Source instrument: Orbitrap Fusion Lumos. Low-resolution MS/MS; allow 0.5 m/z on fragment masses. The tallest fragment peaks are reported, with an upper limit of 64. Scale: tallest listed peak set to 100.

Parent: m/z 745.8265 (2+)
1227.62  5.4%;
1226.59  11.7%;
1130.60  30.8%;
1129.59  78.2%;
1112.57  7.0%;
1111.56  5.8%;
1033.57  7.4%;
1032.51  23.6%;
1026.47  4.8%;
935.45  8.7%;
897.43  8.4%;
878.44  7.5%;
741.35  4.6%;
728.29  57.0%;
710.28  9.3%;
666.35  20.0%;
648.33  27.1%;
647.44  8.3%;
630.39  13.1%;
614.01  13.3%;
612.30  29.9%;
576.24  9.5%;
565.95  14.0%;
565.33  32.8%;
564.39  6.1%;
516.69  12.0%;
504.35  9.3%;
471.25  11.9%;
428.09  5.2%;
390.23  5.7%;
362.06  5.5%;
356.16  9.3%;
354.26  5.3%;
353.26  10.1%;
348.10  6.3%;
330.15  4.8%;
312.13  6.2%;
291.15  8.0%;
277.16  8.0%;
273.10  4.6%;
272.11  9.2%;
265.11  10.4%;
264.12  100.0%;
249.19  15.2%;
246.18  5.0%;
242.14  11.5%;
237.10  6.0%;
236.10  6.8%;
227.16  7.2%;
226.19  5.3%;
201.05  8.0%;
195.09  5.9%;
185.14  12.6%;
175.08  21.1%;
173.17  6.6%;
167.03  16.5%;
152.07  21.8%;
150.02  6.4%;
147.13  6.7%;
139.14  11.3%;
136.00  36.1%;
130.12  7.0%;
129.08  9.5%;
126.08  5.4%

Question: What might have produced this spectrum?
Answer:
1) S[+79.9663]PPPPGGGSLGMNSR	99%

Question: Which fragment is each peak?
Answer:
  175.08 y1
  564.39 y5
  878.44 y9
  935.45 y10
  1032.51 y11
  516.69 y11^2+
  1129.59 y12
  565.33 y12^2+
  1226.59 y13
  614.01 y13^2+
  265.11 b2
  362.06 b3
  1111.56 y12-H2O
  1112.57 y12-NH3
  167.03 b2-H3PO4
  264.12 b3-H3PO4
  1033.57 y11 isotope
  1130.60 y12 isotope
  1227.62 y13 isotope

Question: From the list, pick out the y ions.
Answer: y1, y5, y9, y10, y11, y12 and y13.

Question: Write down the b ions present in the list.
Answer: b2 and b3.

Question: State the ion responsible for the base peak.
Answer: The ion b3-H3PO4 gives the peak at m/z 264.12; it corresponds to the first 3 residues (SPP), charge 1+ after loss of phosphoric acid.

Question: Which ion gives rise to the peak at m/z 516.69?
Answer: m/z 516.69 is labelled y11^2+, which refers to the last 11 residues (PGGGSLGMNSR), charge 2+.